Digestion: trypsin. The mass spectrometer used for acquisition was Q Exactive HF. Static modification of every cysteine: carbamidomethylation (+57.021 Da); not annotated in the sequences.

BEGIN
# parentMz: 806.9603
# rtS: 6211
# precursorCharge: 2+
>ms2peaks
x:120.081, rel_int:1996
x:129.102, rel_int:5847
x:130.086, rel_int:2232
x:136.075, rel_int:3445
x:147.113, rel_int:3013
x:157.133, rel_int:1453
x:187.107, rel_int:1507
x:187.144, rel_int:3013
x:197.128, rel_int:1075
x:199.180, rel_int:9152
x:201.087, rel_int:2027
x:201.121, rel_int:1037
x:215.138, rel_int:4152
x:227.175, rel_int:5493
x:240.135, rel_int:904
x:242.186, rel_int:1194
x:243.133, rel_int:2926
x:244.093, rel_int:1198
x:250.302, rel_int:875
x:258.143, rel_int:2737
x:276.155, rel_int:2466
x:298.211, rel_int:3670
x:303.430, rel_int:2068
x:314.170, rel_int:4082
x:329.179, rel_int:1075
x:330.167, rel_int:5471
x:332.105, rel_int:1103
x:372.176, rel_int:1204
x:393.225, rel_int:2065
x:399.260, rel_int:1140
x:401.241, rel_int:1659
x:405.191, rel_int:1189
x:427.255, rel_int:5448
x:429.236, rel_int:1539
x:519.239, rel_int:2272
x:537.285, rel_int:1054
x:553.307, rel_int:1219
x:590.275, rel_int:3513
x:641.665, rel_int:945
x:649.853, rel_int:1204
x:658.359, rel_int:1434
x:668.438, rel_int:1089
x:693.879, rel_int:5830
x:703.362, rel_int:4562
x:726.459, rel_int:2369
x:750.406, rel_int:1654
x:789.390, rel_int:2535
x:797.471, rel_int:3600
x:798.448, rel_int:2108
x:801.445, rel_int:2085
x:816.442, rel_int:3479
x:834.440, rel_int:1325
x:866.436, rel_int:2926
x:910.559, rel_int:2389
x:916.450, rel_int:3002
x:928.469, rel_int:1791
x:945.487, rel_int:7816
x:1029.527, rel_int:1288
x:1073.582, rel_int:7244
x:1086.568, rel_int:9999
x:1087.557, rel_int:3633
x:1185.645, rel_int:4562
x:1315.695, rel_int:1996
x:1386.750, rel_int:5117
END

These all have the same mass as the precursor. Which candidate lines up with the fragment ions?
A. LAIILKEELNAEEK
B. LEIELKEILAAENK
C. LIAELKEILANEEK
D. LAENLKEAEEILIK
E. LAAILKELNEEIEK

Option C: LIAELKEILANEEK. Count the b and y ions that match: 10 for A, 3 for B, 21 for C, 4 for D and 3 for E.

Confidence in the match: almost certain
Ions assigned:
  147.113 y1
  276.155 y2
  405.191 y3
  519.239 y4
  590.275 y5
  703.362 y6
  816.442 y7
  945.487 y8
  1073.582 y9
  537.285 y9++
  1315.695 y11
  658.359 y11++
  1386.750 y12
  693.879 y12++
  750.406 y13++
  227.175 b2
  298.211 b3
  427.255 b4
  668.438 b6
  797.471 b7
  910.559 b8
  129.102 y1-H2O
  130.086 y1-NH3
  258.143 y2-H2O
  928.469 y8-NH3
  649.853 y11-NH3++
  199.180 a2
  399.260 a4
  798.448 precursor-NH3++
  201.087 int(AE)
  215.138 int(EL-CO)
  242.186 int(LK)
  243.133 int(EL)
  244.093 int(NE)
  314.170 int(IAE)